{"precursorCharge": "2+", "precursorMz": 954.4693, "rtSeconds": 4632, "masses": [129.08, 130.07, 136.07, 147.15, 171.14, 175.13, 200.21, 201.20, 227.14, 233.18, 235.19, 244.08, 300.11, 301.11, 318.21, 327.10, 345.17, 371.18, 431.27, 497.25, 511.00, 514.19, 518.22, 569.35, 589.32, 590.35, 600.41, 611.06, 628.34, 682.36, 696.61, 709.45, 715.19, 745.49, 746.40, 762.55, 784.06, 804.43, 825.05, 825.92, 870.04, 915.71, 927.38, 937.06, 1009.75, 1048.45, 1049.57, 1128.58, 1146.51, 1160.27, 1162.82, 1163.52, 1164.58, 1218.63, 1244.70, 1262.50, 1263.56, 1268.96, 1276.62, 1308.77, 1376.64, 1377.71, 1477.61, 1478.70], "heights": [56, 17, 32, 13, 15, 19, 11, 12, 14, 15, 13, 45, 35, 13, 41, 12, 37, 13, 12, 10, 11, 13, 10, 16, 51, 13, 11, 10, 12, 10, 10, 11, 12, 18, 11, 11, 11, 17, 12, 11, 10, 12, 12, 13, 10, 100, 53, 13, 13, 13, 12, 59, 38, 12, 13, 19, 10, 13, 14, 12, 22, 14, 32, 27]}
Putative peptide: TSEITNVDPFGSAPFPTK
Probability correct: 0.99
PTMs: none; Elemental formula: C86H130N20O29; Calculated mass: 1906.9313 Da; Intensity explained: 58%; Backbone bonds with an ion: 10 of 17; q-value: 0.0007; Precursor neutral mass: 1906.924 Da; Residues the ladder does not order: T1-E3, P9-F10, G11-A13, P14-F15, P16-T17
Identified fragments:
147.15 → y1 +K
345.17 → y3 +PT
589.32 → y5 +PF
804.43 → y8 +GSA
1048.45 → y10 +PF
1163.52 → y11 +D
1262.50 → y12 +V
1376.64 → y13 +N
1477.61 → y14 +T
318.21 → b3 +TSE
431.27 → b4 +I
745.49 → b7 +TNV
129.08 → y1-18
327.10 → y3-18
1146.51 → y11-17
171.14 → b2-18
300.11 → b3-18
514.19 → b5-18
628.34 → b6-18
590.35 → y5 isotope
1049.57 → y10 isotope
1164.58 → y11 isotope
1263.56 → y12 isotope
1377.71 → y13 isotope
1478.70 → y14 isotope

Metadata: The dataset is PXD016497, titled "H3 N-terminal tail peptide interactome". Sample from Xenopus laevis. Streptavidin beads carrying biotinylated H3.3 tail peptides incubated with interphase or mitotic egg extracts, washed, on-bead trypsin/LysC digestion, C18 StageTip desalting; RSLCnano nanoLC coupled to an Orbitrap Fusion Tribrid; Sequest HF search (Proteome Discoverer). Conditions of this sample: material: egg extract; extract: biotinylated H3.3 N-terminal tail peptide pull-down, streptavidin beads. Protein cleavage by trypsin. For these spectra the fragmentation method was HCD. The fragment scans are low resolution (about ±0.5 m/z).